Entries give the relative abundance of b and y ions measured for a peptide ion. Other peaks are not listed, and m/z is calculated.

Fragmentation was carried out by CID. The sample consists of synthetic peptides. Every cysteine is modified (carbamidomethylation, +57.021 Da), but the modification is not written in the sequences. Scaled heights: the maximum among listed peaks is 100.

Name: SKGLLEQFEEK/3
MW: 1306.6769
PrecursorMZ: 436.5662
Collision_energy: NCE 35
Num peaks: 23
147.1128 7 y(1)
216.1343 21 b(2)
250.1656 11 b(5)^2
273.1557 1 b(3)
276.1554 26 y(2)
314.6869 46 b(6)^2
340.6661 40 y(5)^2
378.7162 53 b(7)^2
386.2398 25 b(4)
405.1980 54 y(3)
452.2504 16 b(8)^2
461.7295 17 y(7)^2
499.3239 45 b(5)
516.7717 13 b(9)^2
518.2715 7 y(8)^2
546.7822 23 y(9)^2
552.2664 100 y(4)
581.2930 22 b(10)^2
610.8297 7 y(10)^2
628.3665 32 b(6)
680.3250 63 y(5)
756.4250 9 b(7)
809.3676 11 y(6)

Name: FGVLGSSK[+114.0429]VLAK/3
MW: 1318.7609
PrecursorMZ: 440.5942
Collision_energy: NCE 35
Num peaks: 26
147.1128 12 y(1)
205.0972 29 b(2)
215.6548 1 y(4)^2
218.1499 25 y(2)
304.1656 31 b(3)
331.2340 18 y(3)
336.7238 9 y(5)^2
380.2398 16 y(6)^2
417.2496 21 b(4)
423.7558 27 y(7)^2
430.3024 29 y(4)
445.7402 5 b(8)^2
452.2665 23 y(8)^2
474.2711 7 b(5)
495.2744 5 b(9)^2
508.8086 100 y(9)^2
551.8164 7 b(10)^2
558.3428 73 y(10)^2
561.3031 11 b(6)
586.8535 99 y(11)^2
648.3351 3 b(7)
672.4403 6 y(5)
759.4723 4 y(6)
890.4730 3 b(8)
903.5258 5 y(8)
989.5414 1 b(9)

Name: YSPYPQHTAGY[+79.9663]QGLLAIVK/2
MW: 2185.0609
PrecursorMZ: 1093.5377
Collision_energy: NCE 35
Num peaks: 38
359.2653 2 y(3)
430.3024 5 y(4)
511.2187 1 b(4)
543.3865 4 y(5)
656.4705 1 y(6)
713.4920 3 y(7)
725.8763 3 y(13)^2
736.3301 2 b(6)
737.2953 3 b(12)^2
765.8061 2 b(13)^2
789.9056 9 y(14)^2
822.3481 2 b(14)^2
838.4320 58 y(15)^2
841.5505 4 y(8)
873.3890 4 b(7)
878.8902 3 b(15)^2
914.4088 13 b(16)^2
919.9637 9 y(16)^2
968.4901 71 y(17)^2
970.9507 2 b(17)^2
974.4366 4 b(8)
1012.0060 9 y(18)^2
1020.4850 10 b(18)^2
1045.4738 11 b(9)
1084.5802 100 y(9)
1141.6017 8 y(10)
1212.6388 10 y(11)
1313.6865 10 y(12)
1345.5249 3 b(11)
1450.7454 6 y(13)
1473.5835 3 b(12)
1530.6050 1 b(13)
1578.8040 2 y(14)
1643.6890 2 b(14)
1675.8567 6 y(15)
1756.7731 3 b(15)
1827.8102 3 b(16)
1940.8943 2 b(17)

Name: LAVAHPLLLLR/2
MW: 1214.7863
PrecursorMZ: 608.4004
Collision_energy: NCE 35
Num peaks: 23
185.1284 2 b(2)
284.1969 6 b(3)
288.2030 2 y(2)
355.2340 3 b(4)
362.7576 2 y(6)^2
401.2871 4 y(3)
431.2871 17 y(7)^2
464.8026 18 b(9)^2
466.8056 11 y(8)^2
492.2929 34 b(5)
514.3712 4 y(4)
516.3398 29 y(9)^2
551.8584 14 y(10)^2
589.3456 4 b(6)
627.4552 4 y(5)
702.4297 2 b(7)
724.5080 100 y(6)
815.5138 2 b(8)
861.5669 32 y(7)
928.5978 3 b(9)
932.6040 12 y(8)
1031.6724 3 y(9)
1041.6819 3 b(10)

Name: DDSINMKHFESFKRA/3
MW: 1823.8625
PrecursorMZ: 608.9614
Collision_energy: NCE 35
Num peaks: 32
187.6292 1 y(3)^2
231.0612 8 b(2)
246.1561 4 y(2)
261.1634 2 y(4)^2
304.6794 5 y(5)^2
318.0932 10 b(3)
369.2007 3 y(6)^2
374.2510 6 y(3)
402.6815 2 b(7)^2
431.1772 3 b(4)
442.7349 17 y(7)^2
471.2109 8 b(8)^2
511.2643 34 y(8)^2
521.3195 16 y(4)
544.7451 15 b(9)^2
545.2202 14 b(5)
575.3118 24 y(9)^2
640.8320 13 y(10)^2
652.7824 5 b(11)^2
676.2607 11 b(6)
697.8535 100 y(11)^2
726.3167 6 b(12)^2
737.3940 24 y(6)
754.3956 34 y(12)^2
790.3641 11 b(13)^2
797.9116 29 y(13)^2
804.3557 13 b(7)
855.4250 4 y(14)^2
868.4147 5 b(14)^2
884.4625 13 y(7)
941.4146 4 b(8)
1021.5214 8 y(8)

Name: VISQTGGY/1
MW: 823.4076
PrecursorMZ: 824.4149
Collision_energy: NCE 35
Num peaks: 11
239.1026 1 y(2)
296.1241 2 y(3)
300.1918 3 b(3)
397.1718 28 y(4)
428.2504 15 b(4)
525.2303 19 y(5)
529.2980 32 b(5)
586.3195 14 b(6)
612.2624 100 y(6)
643.3409 30 b(7)
725.3464 3 y(7)

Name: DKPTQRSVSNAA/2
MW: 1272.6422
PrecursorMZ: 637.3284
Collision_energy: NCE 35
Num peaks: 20
244.1292 5 b(2)
275.1350 1 y(3)
362.1670 3 y(4)
442.2296 2 b(4)
456.7485 5 b(8)^2
500.2645 5 b(9)^2
515.7675 49 y(10)^2
548.2675 7 y(6)
557.2860 24 b(10)^2
570.2882 9 b(5)
579.8149 68 y(11)^2
592.8046 51 b(11)^2
704.3686 5 y(7)
726.3893 3 b(6)
813.4213 2 b(7)
832.4272 4 y(8)
912.4897 17 b(8)
933.4749 6 y(9)
999.5218 3 b(9)
1030.5276 100 y(10)

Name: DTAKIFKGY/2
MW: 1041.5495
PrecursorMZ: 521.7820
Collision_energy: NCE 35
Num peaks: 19
182.0812 64 y(1)
217.0819 18 b(2)
239.1026 45 y(2)
257.6367 55 y(4)^2
265.1526 45 b(5)^2
367.1976 27 y(3)
378.2262 27 y(6)^2
413.7447 73 y(7)^2
416.2140 27 b(4)
431.2451 64 b(8)^2
464.2686 100 y(8)^2
514.2660 64 y(4)
529.2980 36 b(5)
627.3501 82 y(5)
676.3665 45 b(6)
755.4450 36 y(6)
804.4614 45 b(7)
826.4822 27 y(7)
861.4828 18 b(8)

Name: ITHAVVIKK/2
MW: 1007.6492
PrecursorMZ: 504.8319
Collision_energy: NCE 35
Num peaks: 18
147.1128 2 y(1)
215.1390 3 b(2)
275.2078 4 y(2)
352.1979 7 b(3)
388.2918 12 y(3)
397.7660 100 y(7)^2
423.2350 7 b(4)
431.7791 3 b(8)^2
448.2898 34 y(8)^2
487.3603 18 y(4)
522.3035 6 b(5)
586.4286 14 y(5)
621.3719 12 b(6)
657.4658 25 y(6)
734.4559 16 b(7)
794.5247 14 y(7)
862.5509 6 b(8)
895.5724 2 y(8)

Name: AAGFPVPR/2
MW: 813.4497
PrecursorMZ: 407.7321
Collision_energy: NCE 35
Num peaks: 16
143.0815 3 b(2)
175.1190 3 y(1)
200.1030 2 b(3)
234.6501 3 y(4)^2
272.1717 3 y(2)
308.1843 3 y(5)^2
336.6950 3 y(6)^2
347.1714 50 b(4)
371.2401 2 y(3)
372.2136 2 y(7)^2
444.2242 1 b(5)
468.2929 100 y(4)
543.2925 2 b(6)
615.3613 2 y(5)
640.3453 2 b(7)
672.3828 12 y(6)

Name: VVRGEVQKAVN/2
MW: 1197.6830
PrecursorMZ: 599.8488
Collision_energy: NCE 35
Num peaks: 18
232.1292 1 y(2)
303.1663 2 y(3)
355.2452 2 b(3)
384.7218 1 b(7)^2
431.2613 3 y(4)
448.7693 15 b(8)^2
484.2878 54 b(9)^2
500.7803 1 y(9)^2
533.8220 100 b(10)^2
541.3093 14 b(5)
550.3146 3 y(10)^2
559.3198 7 y(5)
640.3777 12 b(6)
658.3882 2 y(6)
768.4363 34 b(7)
896.5312 17 b(8)
967.5684 7 b(9)
1066.6367 3 b(10)